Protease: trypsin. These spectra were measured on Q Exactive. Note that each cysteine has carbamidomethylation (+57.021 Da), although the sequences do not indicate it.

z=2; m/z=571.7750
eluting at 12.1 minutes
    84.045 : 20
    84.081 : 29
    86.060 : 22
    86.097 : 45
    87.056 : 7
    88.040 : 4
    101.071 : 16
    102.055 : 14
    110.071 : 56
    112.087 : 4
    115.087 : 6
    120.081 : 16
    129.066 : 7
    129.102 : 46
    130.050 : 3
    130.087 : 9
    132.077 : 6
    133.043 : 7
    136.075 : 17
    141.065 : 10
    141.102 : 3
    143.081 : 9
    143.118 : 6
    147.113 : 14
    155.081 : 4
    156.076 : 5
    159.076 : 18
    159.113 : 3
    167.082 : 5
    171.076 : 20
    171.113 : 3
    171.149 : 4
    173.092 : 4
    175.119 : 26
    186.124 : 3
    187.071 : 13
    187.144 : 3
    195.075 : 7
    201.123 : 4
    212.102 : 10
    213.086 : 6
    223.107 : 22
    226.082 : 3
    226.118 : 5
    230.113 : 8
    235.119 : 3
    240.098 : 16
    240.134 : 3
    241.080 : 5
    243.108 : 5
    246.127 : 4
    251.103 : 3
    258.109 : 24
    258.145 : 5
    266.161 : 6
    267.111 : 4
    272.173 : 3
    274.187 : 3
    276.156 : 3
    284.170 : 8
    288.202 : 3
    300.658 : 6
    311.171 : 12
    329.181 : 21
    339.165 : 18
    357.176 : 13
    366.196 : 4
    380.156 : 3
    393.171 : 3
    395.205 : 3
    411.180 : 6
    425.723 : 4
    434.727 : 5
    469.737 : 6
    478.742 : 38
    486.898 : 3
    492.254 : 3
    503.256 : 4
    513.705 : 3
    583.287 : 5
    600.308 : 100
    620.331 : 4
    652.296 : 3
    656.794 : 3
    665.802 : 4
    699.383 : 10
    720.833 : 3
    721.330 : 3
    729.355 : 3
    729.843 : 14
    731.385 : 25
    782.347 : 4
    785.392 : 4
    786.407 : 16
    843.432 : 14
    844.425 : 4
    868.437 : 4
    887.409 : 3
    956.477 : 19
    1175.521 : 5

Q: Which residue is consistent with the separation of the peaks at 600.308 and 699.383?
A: The observed gap, 99.075, agrees with the residue mass of valine (V), 99.068.

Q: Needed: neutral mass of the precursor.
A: Taking the proton mass 1.00728 off the m/z and then multiplying by 2 gives 1141.535 Da.

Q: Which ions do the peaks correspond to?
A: 175.119: y1, 503.256: y4, 600.308: y5, 300.658: y5^2, 699.383: y6, 786.407: y7, 843.432: y8, 956.477: y9, 478.742: y9^2, 187.071: b2, 583.287: y5-NH3, 469.737: y9-H2O^2, 159.076: a2, 240.098: internal P[Oxidation]GS-H2O, 258.109: internal P[Oxidation]GS, 311.171: internal VPN, 357.176: internal P[Oxidation]GSV, 84.045: immonium E-H2O, 87.056: immonium N, 88.040: immonium D, 102.055: immonium E, 112.087: immonium R-NH3

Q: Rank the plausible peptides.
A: GEP[Oxidation]GSVPNVDR
Estimated probability: 0.90

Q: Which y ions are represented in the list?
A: y1, y4, y5, y6, y7, y8 and y9.

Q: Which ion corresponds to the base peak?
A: m/z 600.308, ion y5, the last 5 residues (PNVDR), charge 1+.